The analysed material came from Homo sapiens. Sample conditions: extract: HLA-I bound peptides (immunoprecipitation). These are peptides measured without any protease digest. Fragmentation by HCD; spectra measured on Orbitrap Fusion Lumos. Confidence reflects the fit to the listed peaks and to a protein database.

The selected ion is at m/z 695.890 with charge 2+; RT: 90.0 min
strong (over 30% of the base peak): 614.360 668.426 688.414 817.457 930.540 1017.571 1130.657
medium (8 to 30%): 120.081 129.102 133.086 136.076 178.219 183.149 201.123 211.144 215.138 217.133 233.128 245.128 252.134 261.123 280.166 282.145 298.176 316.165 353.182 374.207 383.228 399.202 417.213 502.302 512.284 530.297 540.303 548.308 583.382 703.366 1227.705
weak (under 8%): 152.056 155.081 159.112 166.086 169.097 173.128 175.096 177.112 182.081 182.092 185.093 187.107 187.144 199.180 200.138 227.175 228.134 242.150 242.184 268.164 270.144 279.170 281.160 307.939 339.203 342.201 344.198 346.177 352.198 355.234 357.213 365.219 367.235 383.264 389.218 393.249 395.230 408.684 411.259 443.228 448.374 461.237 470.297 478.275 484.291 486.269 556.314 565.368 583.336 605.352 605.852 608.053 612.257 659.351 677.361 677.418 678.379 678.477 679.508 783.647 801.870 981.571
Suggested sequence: YPLSIEPIGVRF
Certainty: 99%
Alternative assignments: n/a
Modified residues: none
Share of listed intensity explained: 54%
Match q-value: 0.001
Observed mass: 1389.765 Da
Residues whose order the peaks leave open: P7-I8, G9-R11
Explained peaks:
120.08 imm F
136.08 imm Y
166.09 y1
173.13 int(LS-CO)
183.15 int(PL-CO)
201.12 int(LS)
211.14 int(PL)
233.13 a2
261.12 b2
268.16 int(PIG)
280.17 int(PLS-H2O)
298.18 int(PLS)
367.24 int(PIGV)
374.21 b3
411.26 int(PLSI)
443.23 b4-H2O
461.24 b4
478.28 y4
540.30 int(PLSIE)
556.31 b5-H2O
605.35 y11-H2O++
605.85 y11-H2O++ isotope
614.36 y11++
688.41 y6
703.37 b6
817.46 y7
930.54 y8
1017.57 y9
1130.66 y10
1227.71 y11